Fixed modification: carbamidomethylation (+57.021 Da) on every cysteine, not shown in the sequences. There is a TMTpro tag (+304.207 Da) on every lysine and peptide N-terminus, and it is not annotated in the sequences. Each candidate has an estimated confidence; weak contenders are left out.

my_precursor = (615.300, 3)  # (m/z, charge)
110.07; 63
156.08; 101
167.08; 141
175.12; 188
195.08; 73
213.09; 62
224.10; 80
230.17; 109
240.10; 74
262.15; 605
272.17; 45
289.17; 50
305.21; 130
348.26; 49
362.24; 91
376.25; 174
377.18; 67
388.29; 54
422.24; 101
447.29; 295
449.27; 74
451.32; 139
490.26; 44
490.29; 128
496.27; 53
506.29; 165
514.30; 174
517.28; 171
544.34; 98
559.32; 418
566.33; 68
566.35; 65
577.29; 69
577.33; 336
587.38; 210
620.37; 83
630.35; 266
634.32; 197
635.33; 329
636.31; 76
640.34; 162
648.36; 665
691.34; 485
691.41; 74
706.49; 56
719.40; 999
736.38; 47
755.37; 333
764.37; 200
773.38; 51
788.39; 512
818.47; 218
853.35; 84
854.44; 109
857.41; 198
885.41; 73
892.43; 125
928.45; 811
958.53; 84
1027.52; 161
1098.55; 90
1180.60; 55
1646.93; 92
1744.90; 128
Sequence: GQSAAVAS[+79.9663]PGGSIDSR, secure
Mods: phosphorylation on S8; Explained intensity: 60%; Bond coverage: 14 of 15; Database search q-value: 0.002; From protein: Filamin-A (Flna, Q8BTM8); Residues: 9-24; Specificity: one end was not made by the enzyme; Residues whose order the peaks leave open: A7-S8
Fragment ions:
* 719.40 = b5
* 928.45 = y10-H3PO4
* 648.36 = b4
* 262.15 = y2
* 788.39 = y8
* 691.34 = y7
* 559.32 = b3-H2O
* 577.33 = b3
* 630.35 = b4-H2O
* 818.47 = b6
* 857.41 = y9-H3PO4
* 634.32 = y6
* 175.12 = y1
* 1027.52 = y11-H3PO4
* 305.21 = intact tag
* 490.29 = b2
* 362.24 = b1
* 1098.55 = y12-H3PO4
* 958.53 = b8-H3PO4
* 620.37 = a4
* 691.41 = a5
* 577.29 = y5
* 377.18 = y3
* 490.26 = y4

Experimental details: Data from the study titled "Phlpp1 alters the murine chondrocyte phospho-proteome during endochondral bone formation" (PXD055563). Biological source: Mus musculus. The digest was prepared with trypsin. Acquisition instrument: Orbitrap Fusion Lumos.